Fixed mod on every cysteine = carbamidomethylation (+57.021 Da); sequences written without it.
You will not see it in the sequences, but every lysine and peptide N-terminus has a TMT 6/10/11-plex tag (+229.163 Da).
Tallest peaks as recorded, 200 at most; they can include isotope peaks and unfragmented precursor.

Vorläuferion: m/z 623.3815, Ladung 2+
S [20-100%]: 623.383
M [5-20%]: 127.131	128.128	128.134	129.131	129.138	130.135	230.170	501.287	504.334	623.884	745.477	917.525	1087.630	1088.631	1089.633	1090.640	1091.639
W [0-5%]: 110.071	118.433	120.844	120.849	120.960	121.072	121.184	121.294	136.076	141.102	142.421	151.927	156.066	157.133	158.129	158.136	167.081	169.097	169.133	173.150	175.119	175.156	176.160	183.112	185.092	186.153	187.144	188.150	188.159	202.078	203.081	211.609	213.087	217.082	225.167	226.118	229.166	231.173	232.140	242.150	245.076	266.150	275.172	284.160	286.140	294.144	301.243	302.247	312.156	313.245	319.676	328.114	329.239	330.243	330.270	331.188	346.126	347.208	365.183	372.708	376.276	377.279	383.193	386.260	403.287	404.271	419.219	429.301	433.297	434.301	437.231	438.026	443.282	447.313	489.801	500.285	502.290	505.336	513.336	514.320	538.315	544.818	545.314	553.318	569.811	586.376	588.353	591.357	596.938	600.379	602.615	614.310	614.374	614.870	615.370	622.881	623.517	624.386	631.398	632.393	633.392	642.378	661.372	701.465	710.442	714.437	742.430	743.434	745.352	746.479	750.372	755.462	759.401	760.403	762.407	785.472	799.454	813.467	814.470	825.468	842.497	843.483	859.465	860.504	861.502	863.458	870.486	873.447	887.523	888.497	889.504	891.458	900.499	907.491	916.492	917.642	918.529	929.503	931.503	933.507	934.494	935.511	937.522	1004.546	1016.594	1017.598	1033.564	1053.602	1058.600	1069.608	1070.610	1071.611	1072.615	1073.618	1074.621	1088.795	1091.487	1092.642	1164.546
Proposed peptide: VGDLQAGK
Est. probability: 0.99
Runners-up: none
Theoretical neutral mass: 1244.7494 Da | Error: -0.8 ppm | Backbone bonds with an ion: 7 of 7 | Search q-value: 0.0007 | Precursor neutral mass: 1244.748 Da
Labelled peaks:
- y1, 376.28
- y2, 433.30
- y3, 504.33
- y4, 632.39
- y5, 745.48
- y6, 860.50
- y7, 917.53
- b1, 329.24
- b2, 386.26
- b3, 501.29
- b4, 614.37
- b5, 742.43
- b6, 813.47
- b7, 870.49
- y6-H2O, 842.50
- y6-NH3, 843.48
- y7-NH3, 900.50
- a1, 301.24
- a4, 586.38
- a5, 714.44
- a6, 785.47
- parent(2+), 623.38
- int(LQ), 242.15
- int(GDL), 286.14
- intact tag, 230.17
- reporter, 127.13
- reporter, 128.13
- reporter, 128.13
- reporter, 129.13
- reporter, 129.14
- reporter, 130.14
- intact tag iso1, 231.17
- a1 iso1, 302.25
- b1 iso1, 330.24
- y1 iso1, 377.28
- y2 iso1, 434.30
- b3 iso1, 502.29
- y3 iso1, 505.34
- parent(2+) iso1, 623.88
- parent(2+) iso2, 624.39
- y4 iso1, 633.39
- b5 iso1, 743.43
- y5 iso1, 746.48
- b6 iso1, 814.47
- y6 iso1, 861.50
- y7 iso1, 918.53

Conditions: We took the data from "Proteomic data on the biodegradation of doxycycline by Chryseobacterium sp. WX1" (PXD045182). Sample species: Chryseobacterium sp. P567. Experimental condition: strain: WX1; material: cells; time: 24 h; medium: doxycycline degradation medium. Proteolysis was carried out with trypsin. The spectra come from Orbitrap Exploris 480, and fragmentation was by HCD.